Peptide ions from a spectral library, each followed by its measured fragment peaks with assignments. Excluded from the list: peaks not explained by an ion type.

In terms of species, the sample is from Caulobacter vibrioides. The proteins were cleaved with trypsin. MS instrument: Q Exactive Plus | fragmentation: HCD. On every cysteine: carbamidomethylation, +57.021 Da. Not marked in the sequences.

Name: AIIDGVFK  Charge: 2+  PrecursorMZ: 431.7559
72.082	7	imm V
84.081	4	imm K-NH3
86.097	100	imm L/I
120.081	11	imm F
129.102	13	y1-H2O
147.113	6	y1
157.134	86	a2
185.128	13	b2
229.119	3	int. ID
286.138	7	int. IDG
294.181	26	y2
450.271	6	y4
565.298	6	y5
678.384	22	y6
How sure: confident, 99%

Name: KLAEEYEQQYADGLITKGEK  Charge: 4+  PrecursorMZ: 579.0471
207.113	61	int. YA-CO
213.123	10	b4-NH3++
230.151	11	int. TK
235.108	11	int. YA
244.092	20	int. ADG
330.129	17	int. AEE
333.176	43	y3
423.260	19	y8++
461.269	17	y4
480.772	39	y9++
516.286	77	y10++
543.311	14	a5
544.306	14	y5-H2O
553.294	16	b5-H2O
562.320	100	y5
571.307	70	b5
597.821	51	y11++
652.849	18	y12-H2O++
653.342	53	y12-NH3++
675.406	74	y6
717.375	18	y13-NH3++
734.374	70	b6
845.509	43	y8
863.413	58	b7
960.540	43	y9
1031.569	23	y10
How sure: confident, 99%

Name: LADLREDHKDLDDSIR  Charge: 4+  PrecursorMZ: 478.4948
157.133	24	a2
175.119	31	y1
185.129	13	b2
201.124	10	int. SI
237.123	100	y4-NH3++
375.235	31	y3
405.198	14	y10+++
481.252	20	y8++
490.261	29	y4
514.261	24	int. DLRE
537.940	42	y13+++
549.781	25	y9++
569.340	44	b5
576.284	31	y14+++
599.964	41	y15+++
605.291	23	y5
718.369	32	y6
833.401	71	y7
961.495	10	y8
How sure: confident, 99%